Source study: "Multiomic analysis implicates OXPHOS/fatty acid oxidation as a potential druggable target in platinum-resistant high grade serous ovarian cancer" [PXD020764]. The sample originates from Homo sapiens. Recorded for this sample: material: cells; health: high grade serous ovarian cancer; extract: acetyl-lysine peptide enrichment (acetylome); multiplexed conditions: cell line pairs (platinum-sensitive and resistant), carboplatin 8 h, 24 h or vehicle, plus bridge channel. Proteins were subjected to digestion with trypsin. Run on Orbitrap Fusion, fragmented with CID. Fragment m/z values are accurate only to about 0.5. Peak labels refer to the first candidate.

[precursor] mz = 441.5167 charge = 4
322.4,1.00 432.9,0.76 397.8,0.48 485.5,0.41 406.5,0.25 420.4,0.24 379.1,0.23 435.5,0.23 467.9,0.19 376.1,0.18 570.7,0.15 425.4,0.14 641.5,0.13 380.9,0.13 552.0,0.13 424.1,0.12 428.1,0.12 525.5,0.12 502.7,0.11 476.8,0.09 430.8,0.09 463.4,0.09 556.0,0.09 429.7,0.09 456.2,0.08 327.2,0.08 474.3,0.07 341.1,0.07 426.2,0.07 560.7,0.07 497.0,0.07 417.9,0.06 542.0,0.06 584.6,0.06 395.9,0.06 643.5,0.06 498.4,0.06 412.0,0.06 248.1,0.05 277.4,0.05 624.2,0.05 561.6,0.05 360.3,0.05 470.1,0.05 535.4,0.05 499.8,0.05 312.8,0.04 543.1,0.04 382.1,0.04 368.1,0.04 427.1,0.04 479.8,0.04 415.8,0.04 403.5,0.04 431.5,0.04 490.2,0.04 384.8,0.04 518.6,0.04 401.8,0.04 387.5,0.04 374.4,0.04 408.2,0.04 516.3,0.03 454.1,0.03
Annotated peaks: 322.4 = y_3++ | 397.8 = b_5++ | 467.9 = b_7-H2O++ | 485.5 = y_7++ | 525.5 = b_8++ | 552.0 = b_9-H2O++ | 643.5 = y_3
Rank 1: [+42.0106]-PEPAK[+229.1629]SAPAPK[+42.0106]K[+229.1629] (moderate, 75%)
Observed mass: 1762.038 Da